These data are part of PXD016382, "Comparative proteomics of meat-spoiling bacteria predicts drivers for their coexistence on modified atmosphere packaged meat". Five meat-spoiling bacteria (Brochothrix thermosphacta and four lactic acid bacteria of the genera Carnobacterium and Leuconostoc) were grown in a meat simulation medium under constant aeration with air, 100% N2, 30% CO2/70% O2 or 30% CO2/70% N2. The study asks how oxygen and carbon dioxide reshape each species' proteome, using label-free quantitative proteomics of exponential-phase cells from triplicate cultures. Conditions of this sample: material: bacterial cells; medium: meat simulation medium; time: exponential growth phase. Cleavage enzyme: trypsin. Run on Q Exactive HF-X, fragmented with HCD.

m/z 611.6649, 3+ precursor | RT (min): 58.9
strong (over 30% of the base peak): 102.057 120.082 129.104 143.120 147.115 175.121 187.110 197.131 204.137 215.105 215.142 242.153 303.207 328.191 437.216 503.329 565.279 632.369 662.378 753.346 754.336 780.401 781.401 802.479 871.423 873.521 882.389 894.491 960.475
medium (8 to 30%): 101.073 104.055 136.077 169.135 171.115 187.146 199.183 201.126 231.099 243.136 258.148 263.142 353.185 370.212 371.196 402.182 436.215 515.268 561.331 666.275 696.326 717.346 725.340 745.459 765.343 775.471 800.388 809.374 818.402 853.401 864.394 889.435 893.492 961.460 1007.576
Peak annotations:
147.115	y(1)
204.137	y(2)
303.207	y(3)
503.329	y(5)
632.369	y(6)
745.459	y(7)
802.479	y(8)
873.521	y(9)
402.182	b(3)
515.268	b(4)
717.346	b(6)
818.402	b(7)
889.435	b(8)
960.475	b(9)
129.104	y(1)-H2O
187.110	y(2)-NH3
800.388	b(7)-H2O
871.423	b(8)-H2O
436.215	b(8)-H2O²⁺
242.153	int. AGL
371.196	int. AGLE
102.057	imm(E)
104.055	imm(M)
136.077	imm(Y)
Peptide: TYHLMATAAAGLESLVGK - 99%
Mods: none
Calculated mass: 1831.9502 Da
Error: +12.3 ppm
Bonds covered: 13 of 17
Observed mass: 1831.973 Da